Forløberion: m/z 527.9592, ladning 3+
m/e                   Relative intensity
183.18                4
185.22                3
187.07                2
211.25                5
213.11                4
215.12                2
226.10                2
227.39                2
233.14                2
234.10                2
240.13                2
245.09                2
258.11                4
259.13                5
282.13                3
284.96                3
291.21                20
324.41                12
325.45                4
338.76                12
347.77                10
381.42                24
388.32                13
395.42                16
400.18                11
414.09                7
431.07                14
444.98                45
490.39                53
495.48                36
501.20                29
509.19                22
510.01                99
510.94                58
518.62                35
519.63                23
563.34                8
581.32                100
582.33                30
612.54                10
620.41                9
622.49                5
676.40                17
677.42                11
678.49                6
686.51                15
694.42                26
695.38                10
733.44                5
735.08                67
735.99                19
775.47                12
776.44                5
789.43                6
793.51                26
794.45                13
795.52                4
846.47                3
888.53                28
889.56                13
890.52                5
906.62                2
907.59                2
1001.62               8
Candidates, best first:
  IPQAHEIVIPSYSK [very high, 99%]
Modifications: none; Precursor mass error: -0.3 ppm; Share of listed intensity explained: 60%; Bond coverage: 9 of 13; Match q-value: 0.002; Taxon: Saccharomyces cerevisiae; Peptide ends: one end was not made by the enzyme
Matched peaks:
- a2+, 183.18
- b2+, 211.25
- y2+, 234.10
- y5++, 291.21
- b6++, 338.76
- y6++, 347.77
- y7-H2O++, 388.32
- b7++, 395.42
- b8++, 444.98
- y13+++, 490.39
- b9++, 501.20
- y9++, 518.62
- y5-H2O+, 563.34
- y5+, 581.32
- y5+ isotope, 582.33
- y11++, 622.49
- b6+, 676.40
- y12++, 686.51
- y6+, 694.42
- y6+ isotope, 695.38
- y13++, 735.08
- y7-H2O+, 775.47
- b7+, 789.43
- y7+, 793.51
- y7+ isotope, 794.45
- b8+, 888.53
- b8+ isotope, 889.56
- y8+, 906.62
- b9+, 1001.62

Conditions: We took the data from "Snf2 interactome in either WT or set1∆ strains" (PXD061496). Origin (species): Saccharomyces cerevisiae. Sample conditions: material: Snf2-GFP affinity purification; extract: GFP nanobody pull-down, in-gel trypsin digest. Proteins were subjected to digestion with trypsin. Measured on Orbitrap Fusion. The fragment scans are low resolution (about ±0.5 m/z).